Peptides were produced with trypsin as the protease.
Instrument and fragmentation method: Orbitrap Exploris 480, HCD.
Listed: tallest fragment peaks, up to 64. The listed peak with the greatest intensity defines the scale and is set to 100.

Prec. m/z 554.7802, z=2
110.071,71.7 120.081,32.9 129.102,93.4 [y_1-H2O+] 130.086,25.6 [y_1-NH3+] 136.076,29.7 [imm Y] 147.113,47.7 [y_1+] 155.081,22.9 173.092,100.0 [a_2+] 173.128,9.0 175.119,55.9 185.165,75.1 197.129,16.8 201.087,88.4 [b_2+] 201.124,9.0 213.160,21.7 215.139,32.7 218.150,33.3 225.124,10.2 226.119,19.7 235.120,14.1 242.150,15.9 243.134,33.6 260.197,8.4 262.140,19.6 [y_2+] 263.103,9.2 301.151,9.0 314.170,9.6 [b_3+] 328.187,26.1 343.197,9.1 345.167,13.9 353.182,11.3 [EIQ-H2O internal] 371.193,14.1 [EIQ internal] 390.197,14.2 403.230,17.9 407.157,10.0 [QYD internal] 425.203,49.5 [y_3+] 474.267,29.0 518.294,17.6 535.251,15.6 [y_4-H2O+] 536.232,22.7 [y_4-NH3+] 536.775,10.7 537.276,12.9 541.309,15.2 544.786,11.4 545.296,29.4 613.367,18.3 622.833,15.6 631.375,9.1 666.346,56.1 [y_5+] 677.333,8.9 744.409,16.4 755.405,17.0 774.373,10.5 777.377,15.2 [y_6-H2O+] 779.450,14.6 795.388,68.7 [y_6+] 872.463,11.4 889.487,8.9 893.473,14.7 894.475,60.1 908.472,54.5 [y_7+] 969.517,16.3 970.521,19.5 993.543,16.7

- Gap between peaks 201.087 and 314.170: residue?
  The residue mass of leucine or isoleucine (L/I) is 113.084, which matches the gap of 113.083.

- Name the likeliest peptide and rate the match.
  AEIEIQYDK (99%)
Likely co-fragmented peptide: IVDFIKGDAK, 2+, precursor 553.32. Ions: b_2+ 213.160, y_2+ 218.150, b_3+ 328.187, y_4+ 390.197, y_5+ 518.294, y_6+ 631.375, y_8+ 893.473